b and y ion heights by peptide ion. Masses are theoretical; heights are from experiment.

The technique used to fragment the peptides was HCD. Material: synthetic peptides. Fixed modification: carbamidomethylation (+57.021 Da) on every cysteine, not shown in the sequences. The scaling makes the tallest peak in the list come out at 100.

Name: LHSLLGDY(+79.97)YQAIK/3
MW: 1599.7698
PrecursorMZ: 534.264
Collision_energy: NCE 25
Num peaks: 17
147.113 99 y1
251.150 20 b2
311.682 21 y5(2+)
331.234 72 y3
338.182 14 b3
451.266 74 b4
459.293 73 y4
490.710 70 y7(2+)
519.221 98 y8(2+)
564.350 82 b5
621.372 53 b6
622.356 100 y5
736.399 55 b7
865.386 89 y6
979.428 76 b8
980.412 64 y7
1037.434 56 y8

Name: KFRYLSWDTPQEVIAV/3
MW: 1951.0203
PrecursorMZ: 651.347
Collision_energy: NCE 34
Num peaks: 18
118.086 46 y1
189.123 75 y2
302.207 7 y3
432.272 3 b3
491.269 2 b7(2+)
548.782 14 b8(2+)
595.335 4 b4
599.306 52 b9(2+)
647.833 14 b10(2+)
708.419 9 b5
711.862 56 b11(2+)
776.383 100 b12(2+)
795.451 5 b6
825.917 27 b13(2+)
882.459 3 b14(2+)
981.531 5 b7
1096.557 27 b8
1197.605 23 b9

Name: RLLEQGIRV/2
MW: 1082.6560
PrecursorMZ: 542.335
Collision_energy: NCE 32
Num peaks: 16
118.086 12 y1
270.192 8 b2
274.187 6 y2
320.692 6 b5(2+)
349.203 12 b6(2+)
383.277 12 b3
444.293 12 y4
483.796 100 b8(2+)
512.319 88 b4
572.352 71 y5
640.378 27 b5
697.399 77 b6
701.394 23 y6
810.483 69 b7
814.478 50 y7
927.562 60 y8

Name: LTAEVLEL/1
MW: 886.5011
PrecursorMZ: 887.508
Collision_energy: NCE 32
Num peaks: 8
215.139 30 b2
261.145 8 y2
286.176 7 b3
374.229 8 y3
415.219 100 b4
514.287 69 b5
627.371 16 b6
756.414 6 b7

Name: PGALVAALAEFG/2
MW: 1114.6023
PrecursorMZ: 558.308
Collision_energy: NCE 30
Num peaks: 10
223.108 100 y2
226.119 14 b3
339.203 29 b4
352.150 7 y3
438.271 34 b5
509.308 26 b6
580.345 70 b7
693.429 44 b8
764.466 29 b9
893.509 38 b10